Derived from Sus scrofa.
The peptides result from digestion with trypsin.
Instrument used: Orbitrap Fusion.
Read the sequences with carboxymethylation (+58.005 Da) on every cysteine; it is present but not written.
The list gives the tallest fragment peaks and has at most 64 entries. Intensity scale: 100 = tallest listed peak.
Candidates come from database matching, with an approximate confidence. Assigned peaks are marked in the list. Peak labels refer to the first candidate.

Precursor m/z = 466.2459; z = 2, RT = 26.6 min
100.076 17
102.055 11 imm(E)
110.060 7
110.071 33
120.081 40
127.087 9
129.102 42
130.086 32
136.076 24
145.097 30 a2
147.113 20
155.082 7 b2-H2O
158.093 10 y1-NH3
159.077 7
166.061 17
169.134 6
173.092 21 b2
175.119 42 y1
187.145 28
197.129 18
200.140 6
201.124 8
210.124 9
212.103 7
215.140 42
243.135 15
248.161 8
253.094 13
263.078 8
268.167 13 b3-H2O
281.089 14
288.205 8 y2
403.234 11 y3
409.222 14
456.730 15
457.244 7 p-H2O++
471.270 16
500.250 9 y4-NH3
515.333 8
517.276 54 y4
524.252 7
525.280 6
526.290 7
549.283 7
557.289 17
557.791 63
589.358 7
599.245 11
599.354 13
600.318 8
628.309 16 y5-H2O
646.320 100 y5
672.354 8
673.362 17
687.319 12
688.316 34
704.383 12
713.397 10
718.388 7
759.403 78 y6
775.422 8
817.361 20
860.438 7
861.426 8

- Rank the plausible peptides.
  ATLENS(fo)LR
Reliability: good
Also possible: n/a